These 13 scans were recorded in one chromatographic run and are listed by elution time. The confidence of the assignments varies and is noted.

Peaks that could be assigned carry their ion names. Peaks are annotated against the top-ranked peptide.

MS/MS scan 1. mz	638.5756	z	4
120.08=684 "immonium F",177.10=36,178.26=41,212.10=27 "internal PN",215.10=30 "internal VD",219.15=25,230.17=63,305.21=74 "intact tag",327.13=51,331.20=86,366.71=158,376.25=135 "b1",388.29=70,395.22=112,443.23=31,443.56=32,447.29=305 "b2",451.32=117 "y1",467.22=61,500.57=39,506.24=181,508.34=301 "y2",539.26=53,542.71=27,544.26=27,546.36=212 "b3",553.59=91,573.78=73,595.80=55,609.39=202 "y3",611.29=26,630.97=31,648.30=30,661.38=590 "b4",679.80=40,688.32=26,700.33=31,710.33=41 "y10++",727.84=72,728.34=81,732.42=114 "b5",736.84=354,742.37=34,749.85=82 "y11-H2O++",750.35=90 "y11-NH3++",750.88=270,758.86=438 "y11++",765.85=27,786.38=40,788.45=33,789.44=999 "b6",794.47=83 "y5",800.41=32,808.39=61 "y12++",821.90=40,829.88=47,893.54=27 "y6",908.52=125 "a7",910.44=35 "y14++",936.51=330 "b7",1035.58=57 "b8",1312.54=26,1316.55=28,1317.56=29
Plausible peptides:
1) [TMTpro]-AAVDAGFVPNDMQVGQTGK[TMTpro] with a calcium ion in place of two protons (+37.947 Da); the site is not settled 0.90
Taxon: Mus musculus

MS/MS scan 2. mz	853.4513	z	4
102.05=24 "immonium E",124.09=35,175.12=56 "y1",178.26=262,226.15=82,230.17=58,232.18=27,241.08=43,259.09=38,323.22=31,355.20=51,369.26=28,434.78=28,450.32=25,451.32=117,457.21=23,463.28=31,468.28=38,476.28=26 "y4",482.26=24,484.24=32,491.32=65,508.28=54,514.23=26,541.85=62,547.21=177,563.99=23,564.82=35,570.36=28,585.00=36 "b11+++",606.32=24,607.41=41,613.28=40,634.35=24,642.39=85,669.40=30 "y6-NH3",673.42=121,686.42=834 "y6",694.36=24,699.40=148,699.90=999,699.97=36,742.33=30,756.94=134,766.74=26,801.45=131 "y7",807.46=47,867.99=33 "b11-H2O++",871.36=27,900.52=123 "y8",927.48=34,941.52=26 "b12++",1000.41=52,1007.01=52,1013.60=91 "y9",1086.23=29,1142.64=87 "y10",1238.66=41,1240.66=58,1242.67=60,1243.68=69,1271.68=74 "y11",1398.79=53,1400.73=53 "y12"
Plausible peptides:
1) [TMTpro]-KMLTGSGDPK[TMTpro]EEEEEELVDPLTTVR 0.75
2) K[TMTpro]MLTGSGDPK[TMTpro]EEEEEELVDPLTTVR 0.10
Localization is not certain.
Taxon: Mus musculus

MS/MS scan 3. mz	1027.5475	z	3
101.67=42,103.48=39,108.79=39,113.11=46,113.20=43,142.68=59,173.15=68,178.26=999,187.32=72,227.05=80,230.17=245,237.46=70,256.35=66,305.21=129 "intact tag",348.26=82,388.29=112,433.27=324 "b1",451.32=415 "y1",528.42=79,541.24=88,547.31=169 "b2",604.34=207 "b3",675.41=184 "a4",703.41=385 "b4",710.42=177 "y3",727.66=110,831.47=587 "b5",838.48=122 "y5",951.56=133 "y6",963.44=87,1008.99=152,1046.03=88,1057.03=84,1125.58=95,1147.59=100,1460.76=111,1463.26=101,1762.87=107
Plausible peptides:
1) [TMTpro]-QNGVQPSMPTAAERDEILGAMQK[TMTpro] isolated at M+1 0.90
Explained intensity: 46%
Taxon: Mus musculus

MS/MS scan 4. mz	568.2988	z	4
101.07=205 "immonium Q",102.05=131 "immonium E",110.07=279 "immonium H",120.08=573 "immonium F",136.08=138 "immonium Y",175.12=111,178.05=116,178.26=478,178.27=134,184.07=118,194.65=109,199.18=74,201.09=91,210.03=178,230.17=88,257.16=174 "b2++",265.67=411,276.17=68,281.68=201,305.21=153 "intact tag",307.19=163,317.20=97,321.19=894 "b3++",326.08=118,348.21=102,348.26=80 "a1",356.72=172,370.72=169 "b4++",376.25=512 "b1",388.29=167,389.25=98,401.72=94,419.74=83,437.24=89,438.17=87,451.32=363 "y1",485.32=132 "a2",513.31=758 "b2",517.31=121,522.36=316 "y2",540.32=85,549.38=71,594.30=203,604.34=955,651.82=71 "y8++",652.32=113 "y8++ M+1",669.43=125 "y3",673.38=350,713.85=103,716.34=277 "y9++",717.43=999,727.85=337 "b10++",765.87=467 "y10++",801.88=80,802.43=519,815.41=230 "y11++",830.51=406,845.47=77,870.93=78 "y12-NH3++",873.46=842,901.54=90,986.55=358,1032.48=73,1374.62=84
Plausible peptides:
1) [TMTpro]-AHQVVEDGYEFFAK[TMTpro] plus a sodium ion in place of a proton (+21.982 Da), site not determined 0.90

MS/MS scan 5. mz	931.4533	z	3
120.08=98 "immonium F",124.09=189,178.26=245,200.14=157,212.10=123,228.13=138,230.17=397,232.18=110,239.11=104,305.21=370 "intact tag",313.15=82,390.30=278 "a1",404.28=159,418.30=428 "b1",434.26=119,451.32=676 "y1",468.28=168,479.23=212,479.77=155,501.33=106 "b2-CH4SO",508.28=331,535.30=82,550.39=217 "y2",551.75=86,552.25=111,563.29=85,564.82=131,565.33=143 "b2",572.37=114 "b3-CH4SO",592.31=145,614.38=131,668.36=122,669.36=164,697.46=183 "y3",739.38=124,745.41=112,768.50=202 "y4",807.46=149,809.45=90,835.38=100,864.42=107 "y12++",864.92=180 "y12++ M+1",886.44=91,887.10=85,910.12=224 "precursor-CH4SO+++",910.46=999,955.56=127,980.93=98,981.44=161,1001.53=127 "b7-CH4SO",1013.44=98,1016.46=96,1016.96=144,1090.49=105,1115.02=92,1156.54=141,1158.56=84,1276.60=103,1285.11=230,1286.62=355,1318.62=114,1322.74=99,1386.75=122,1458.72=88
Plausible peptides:
1) [TMTpro]-LM[Oxidation]AGQEDSNGC[Carbamidomethyl]INYEAFVK[TMTpro] with a sodium ion in place of a proton (+21.982 Da) (unlocalised) 0.40

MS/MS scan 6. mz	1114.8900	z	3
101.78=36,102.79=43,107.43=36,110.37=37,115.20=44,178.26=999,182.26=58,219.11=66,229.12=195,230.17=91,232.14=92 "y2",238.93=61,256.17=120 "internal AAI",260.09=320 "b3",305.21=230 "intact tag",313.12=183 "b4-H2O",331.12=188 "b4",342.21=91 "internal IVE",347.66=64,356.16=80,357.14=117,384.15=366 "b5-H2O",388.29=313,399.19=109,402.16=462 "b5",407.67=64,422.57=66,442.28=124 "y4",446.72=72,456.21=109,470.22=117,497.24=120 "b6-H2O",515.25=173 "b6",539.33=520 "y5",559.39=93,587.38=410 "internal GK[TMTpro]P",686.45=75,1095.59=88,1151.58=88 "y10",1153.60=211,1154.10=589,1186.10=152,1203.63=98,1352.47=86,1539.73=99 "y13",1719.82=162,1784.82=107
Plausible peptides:
1) SGDAAIVEMVP[Oxidation]GK[TMTpro]PMC[Carbamidomethyl]VESFSQYPPLGR 0.40
2) SGDAAIVEMVPGK[TMTpro]PM[Oxidation]C[Carbamidomethyl]VESFSQYPPLGR 0.25
3) SGDAAIVEM[Oxidation]VPGK[TMTpro]PMC[Carbamidomethyl]VESFSQYPPLGR 0.20
Localization is not certain.
Taxon: Mus musculus

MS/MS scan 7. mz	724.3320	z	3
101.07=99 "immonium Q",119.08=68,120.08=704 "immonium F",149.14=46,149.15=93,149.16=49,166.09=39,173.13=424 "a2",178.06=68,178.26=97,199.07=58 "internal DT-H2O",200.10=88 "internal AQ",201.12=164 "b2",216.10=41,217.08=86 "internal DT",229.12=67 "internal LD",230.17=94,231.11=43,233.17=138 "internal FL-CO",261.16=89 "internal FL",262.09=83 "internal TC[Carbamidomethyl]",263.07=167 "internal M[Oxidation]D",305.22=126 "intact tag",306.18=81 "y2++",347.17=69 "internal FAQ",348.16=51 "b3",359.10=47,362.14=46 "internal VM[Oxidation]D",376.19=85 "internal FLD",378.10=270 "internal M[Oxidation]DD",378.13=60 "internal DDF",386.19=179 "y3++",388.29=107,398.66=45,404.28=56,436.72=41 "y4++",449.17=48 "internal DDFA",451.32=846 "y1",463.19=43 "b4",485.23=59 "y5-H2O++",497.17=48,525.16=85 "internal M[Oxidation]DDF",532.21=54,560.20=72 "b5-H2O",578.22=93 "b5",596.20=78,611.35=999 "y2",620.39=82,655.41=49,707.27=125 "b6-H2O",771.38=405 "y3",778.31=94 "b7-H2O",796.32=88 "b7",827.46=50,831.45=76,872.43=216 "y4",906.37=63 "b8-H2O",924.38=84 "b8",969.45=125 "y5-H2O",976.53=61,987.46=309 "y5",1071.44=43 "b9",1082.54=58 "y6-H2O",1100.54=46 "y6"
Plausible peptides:
1) TVM[Oxidation]DDFAQFLDTC[Carbamidomethyl]C[Carbamidomethyl]K[TMTpro] 0.99
Explained intensity: 84%
Taxon: Mus musculus

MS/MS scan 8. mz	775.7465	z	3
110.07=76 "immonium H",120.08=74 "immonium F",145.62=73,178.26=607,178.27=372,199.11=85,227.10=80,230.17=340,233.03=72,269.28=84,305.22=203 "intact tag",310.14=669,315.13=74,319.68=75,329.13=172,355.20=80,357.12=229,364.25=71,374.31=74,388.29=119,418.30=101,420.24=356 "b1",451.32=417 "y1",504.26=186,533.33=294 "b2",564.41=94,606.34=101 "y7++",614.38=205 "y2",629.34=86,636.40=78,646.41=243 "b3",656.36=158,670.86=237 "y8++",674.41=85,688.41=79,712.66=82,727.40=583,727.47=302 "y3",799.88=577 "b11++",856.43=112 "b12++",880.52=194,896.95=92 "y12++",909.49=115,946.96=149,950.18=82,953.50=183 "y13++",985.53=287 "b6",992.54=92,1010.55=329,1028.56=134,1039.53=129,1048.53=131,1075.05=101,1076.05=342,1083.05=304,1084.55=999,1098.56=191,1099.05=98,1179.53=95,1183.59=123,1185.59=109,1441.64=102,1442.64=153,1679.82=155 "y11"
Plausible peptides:
1) [TMTpro]-DLISHDELFSDIYK[TMTpro] + a sodium ion in place of a proton (+21.982 Da) (site open) 0.90
Taxon: Mus musculus

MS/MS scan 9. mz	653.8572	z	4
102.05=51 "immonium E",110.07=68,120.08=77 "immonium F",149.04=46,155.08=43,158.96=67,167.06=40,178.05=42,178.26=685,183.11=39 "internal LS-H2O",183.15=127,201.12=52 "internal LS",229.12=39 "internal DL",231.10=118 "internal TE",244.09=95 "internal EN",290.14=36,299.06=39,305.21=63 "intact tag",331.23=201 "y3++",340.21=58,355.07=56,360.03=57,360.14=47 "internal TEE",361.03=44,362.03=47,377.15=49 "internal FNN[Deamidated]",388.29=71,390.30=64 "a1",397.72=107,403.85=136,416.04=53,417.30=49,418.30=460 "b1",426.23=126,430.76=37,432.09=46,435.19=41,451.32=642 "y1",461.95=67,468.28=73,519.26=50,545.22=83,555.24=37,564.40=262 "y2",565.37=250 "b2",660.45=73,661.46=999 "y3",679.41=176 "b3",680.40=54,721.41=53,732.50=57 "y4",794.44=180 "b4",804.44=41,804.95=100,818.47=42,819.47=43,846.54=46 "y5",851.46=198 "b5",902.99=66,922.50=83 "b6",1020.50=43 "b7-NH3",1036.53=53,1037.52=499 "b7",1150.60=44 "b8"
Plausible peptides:
1) [TMTpro]-IFNN[Deamidated]GADLSGITEENAPLK[TMTpro] 0.99
Explained intensity: 62%

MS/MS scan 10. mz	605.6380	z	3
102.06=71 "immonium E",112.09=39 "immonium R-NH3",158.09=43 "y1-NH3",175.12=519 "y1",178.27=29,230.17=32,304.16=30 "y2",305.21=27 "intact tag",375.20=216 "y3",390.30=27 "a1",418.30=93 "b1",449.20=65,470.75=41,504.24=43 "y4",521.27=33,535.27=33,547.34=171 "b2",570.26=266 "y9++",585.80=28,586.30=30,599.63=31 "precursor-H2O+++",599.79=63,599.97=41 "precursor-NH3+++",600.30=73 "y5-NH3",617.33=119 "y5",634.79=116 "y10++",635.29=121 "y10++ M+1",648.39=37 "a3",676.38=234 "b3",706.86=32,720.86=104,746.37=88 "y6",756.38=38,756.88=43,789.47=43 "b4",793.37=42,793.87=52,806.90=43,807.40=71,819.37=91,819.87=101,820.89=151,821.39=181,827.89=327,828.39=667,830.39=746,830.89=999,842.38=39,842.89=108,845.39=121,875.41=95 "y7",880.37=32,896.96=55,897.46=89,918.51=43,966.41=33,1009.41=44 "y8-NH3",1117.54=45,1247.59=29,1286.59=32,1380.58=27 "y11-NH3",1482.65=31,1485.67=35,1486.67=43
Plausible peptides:
1) [TMTpro]-IEELEEEIEAER plus a sodium ion in place of a proton (+21.982 Da), site not determined 0.45
2) [TMTpro]-IEELEEELEAER with a sodium ion in place of a proton (+21.982 Da) (unlocalised) 0.45
Leucine and isoleucine cannot be told apart here.

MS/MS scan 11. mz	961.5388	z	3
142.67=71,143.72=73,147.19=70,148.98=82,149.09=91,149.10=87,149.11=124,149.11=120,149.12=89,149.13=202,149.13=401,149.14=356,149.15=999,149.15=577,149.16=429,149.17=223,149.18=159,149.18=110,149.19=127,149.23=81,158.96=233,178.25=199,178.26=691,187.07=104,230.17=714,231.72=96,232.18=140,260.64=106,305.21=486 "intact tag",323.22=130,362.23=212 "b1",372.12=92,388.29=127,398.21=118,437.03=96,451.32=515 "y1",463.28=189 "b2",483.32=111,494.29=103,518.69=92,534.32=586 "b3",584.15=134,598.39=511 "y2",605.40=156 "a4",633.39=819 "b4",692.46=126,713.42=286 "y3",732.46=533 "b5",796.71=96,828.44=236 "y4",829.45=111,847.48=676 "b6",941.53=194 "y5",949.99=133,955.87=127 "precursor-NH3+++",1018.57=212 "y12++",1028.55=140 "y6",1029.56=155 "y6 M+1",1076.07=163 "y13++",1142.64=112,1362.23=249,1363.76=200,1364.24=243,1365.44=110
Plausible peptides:
1) [TMTpro]-GTAVVN[Deamidated]GEFK[TMTpro]ELSLDDFK[TMTpro] 0.90
Explained intensity: 40%

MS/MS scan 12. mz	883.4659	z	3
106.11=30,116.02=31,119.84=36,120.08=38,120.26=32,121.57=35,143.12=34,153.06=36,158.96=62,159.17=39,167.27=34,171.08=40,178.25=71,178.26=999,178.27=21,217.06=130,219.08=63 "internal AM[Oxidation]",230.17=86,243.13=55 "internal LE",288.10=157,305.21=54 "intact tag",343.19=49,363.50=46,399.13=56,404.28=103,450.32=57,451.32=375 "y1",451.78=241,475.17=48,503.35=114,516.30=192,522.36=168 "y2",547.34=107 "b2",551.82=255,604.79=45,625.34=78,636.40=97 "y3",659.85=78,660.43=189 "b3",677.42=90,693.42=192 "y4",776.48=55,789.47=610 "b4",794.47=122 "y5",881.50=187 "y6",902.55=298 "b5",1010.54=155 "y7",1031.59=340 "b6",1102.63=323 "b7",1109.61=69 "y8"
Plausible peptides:
1) [TMTpro]-ELLELEAM[Oxidation]SMAVESTGNAK[TMTpro] isolated at M+1 0.85
2) [TMTpro]-ELLELEAMSM[Oxidation]AVESTGNAK[TMTpro] isolated at M+1 0.10
Localization is not certain.
Explained intensity: 50%
Taxon: Mus musculus

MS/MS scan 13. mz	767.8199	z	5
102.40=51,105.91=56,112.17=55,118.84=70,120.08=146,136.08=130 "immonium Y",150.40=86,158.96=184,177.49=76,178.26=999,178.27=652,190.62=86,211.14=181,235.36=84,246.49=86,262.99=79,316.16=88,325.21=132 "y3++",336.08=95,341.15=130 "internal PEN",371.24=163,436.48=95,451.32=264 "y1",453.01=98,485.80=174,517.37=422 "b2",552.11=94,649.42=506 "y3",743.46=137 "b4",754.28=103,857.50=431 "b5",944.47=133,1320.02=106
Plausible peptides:
1) [TMTpro]-VLPENIYGIGEPC[Carbamidomethyl]ETSDAVLVSEVPLVPTK[TMTpro] isolated at M+1 0.60

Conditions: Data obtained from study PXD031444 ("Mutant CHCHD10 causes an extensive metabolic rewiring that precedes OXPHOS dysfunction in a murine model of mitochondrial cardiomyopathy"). Sample species: Mus musculus. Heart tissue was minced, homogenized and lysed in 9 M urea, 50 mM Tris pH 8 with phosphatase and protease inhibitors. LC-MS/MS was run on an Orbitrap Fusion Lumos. Recorded for this sample: material: heart. For digestion, trypsin was used. The mass spectrometer used was Orbitrap Fusion Lumos, with HCD as the fragmentation method.